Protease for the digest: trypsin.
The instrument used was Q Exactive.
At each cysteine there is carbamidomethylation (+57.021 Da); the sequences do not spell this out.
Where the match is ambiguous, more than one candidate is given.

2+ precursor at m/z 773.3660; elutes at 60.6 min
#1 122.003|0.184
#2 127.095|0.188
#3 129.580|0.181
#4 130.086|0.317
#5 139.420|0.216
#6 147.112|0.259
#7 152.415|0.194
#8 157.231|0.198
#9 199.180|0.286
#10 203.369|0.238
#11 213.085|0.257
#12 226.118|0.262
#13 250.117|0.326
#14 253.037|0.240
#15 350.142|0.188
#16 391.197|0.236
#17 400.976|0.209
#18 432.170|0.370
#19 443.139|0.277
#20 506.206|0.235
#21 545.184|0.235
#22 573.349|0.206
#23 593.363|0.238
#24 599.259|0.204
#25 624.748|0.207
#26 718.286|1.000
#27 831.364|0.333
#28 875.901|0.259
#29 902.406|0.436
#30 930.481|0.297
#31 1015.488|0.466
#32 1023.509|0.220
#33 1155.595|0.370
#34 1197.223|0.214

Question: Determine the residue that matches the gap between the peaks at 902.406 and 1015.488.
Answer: The difference is 113.082, which corresponds to leucine or isoleucine (L/I), residue mass 113.084.

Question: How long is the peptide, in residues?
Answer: 14 amino acid residues.

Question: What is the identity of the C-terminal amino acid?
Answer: K, that is, lysine.

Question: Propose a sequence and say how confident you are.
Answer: TSNEVIAIPDDDEK, 0.99

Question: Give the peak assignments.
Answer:
ion	m/z
y1-NH3+	130.09
y1+	147.11
b4+	432.17
internal PDDD	443.14
y4+	506.21
y6+	718.29
y7+	831.36
y8+	902.41
y9+	1015.49

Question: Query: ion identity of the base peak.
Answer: The ion observed at m/z 718.286 is y6+. It represents the last 6 residues (PDDDEK), charge 1+.

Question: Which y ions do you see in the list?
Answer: y1, y4, y6, y7, y8 and y9.

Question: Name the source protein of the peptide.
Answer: Chromodomain helicase DNA binding protein 4a (CHD4, A0A671W9K3), residues 1589 to 1602.